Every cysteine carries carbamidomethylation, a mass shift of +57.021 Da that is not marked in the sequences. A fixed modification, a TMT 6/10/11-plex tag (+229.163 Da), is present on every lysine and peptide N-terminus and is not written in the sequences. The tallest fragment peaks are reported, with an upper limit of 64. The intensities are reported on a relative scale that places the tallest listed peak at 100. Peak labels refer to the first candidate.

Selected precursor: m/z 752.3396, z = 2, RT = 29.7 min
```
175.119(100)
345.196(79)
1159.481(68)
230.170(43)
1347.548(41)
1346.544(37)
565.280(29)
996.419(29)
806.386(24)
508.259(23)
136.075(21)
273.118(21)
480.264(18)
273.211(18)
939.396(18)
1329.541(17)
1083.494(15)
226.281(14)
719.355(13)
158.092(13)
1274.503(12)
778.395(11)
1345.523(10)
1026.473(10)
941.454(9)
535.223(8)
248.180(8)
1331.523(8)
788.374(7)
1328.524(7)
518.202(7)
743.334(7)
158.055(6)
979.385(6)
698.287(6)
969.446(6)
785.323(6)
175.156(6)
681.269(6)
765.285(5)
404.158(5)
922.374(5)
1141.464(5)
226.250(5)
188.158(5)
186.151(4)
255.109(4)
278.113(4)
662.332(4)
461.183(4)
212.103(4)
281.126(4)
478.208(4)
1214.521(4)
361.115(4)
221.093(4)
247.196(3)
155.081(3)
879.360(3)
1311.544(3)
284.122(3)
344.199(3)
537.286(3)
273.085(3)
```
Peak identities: 175.119 (y1+ +R); 478.208 (y4+ +GMD); 535.223 (y5+ +G); 698.287 (y6+ +Y); 785.323 (y7+ +S); 939.396 (y9+ +PG); 996.419 (y10+ +G); 1159.481 (y11+ +Y); 345.196 (b1+ +D); 508.259 (b2+ +Y); 565.280 (b3+ +G); 662.332 (b4+ +P); 719.355 (b5+ +G); 806.386 (b6+ +S); 969.446 (b7+ +Y); 1026.473 (b8+ +G); 1083.494 (b9+ +G); 1214.521 (b10+ +M); 158.092 (y1-NH3+); 273.118 (y2-NH3+); 404.158 (y3-NH3+); 461.183 (y4-NH3+); 518.202 (y5-NH3+); 681.269 (y6-NH3+); 922.374 (y9-NH3+); 979.385 (y10-NH3+); 1141.464 (y11-H2O+); 788.374 (b6-H2O+); 1311.544 (b11-H2O+); 480.264 (a2+); 537.286 (a3+); 778.395 (a6+); 941.454 (a7+); 743.334 (precursor-H2O++); 155.081 (int(GP)); 212.103 (int(GPG)); 221.093 (int(YG)); 278.113 (int(YGG)); 361.115 (int(GGMD)); 136.075 (imm Y); 230.170 (tag ion)
Proposed peptide: DYGPGSYGGMDR, near certain
Formula: C61[13C]4H95N16[15N]O22S; Monoisotopic mass: 1502.6663 Da; Precursor neutral mass: 1502.665 Da; Residues the ladder does not order: none

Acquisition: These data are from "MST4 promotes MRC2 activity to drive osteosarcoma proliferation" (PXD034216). Biological source: Homo sapiens. Experimental condition: strain: SaOS-2; material: osteosarcoma cells; tmt mix: MST4 overexpression and empty vector control, three replicates each. The peptides result from digestion with trypsin. Instrument and fragmentation method: Orbitrap Fusion, HCD.